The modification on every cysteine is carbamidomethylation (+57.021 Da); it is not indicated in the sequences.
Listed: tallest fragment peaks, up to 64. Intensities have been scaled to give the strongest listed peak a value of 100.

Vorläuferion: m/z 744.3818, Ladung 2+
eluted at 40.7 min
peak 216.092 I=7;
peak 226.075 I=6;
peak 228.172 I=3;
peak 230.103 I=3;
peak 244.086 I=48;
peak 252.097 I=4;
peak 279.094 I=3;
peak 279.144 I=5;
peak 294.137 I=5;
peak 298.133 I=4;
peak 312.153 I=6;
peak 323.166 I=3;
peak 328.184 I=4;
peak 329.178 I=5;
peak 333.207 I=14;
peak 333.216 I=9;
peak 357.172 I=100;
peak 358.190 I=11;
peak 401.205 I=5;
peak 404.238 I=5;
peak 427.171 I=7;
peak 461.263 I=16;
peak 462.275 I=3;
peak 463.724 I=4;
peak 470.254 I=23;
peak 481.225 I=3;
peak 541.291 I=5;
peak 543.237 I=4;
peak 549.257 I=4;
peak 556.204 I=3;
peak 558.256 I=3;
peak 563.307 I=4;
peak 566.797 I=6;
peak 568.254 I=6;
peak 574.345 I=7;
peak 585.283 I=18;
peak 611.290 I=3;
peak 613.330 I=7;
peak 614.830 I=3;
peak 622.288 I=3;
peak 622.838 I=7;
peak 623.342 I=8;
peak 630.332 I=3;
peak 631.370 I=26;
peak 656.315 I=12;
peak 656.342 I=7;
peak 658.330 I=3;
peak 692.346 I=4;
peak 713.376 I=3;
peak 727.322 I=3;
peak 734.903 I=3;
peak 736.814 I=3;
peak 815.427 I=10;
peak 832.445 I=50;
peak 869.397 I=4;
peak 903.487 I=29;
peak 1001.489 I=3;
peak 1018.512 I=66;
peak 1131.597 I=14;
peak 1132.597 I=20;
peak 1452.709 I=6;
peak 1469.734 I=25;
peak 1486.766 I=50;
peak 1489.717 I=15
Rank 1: NEILDASNGLGASVK
Estimated confidence: 99%
Alternatives: none found
Modifications: none | Formula: C62H106N18O24 | Calculated monoisotopic mass: 1486.7627 Da | Intensity explained: 63% | Bond coverage: 10 of 14 | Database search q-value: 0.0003 | Specificity: one end was not made by the enzyme | Order taken from the database: N1-E2, S7-N8, S13-K15
Fragment assignments: 333.22 -> y3, 404.24 -> y4, 461.26 -> y5, 574.35 -> y6, 631.37 -> y7, 832.45 -> y9, 903.49 -> y10, 1018.51 -> y11, 1131.60 -> y12, 622.84 -> y13++, 244.09 -> b2, 357.17 -> b3, 470.25 -> b4, 585.28 -> b5, 656.32 -> b6, 815.43 -> y9-NH3, 1001.49 -> y11-NH3, 226.08 -> b2-H2O, 568.25 -> b5-NH3, 216.09 -> a2, 329.18 -> a3, 623.34 -> y13++ iso1

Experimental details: Digested with trypsin.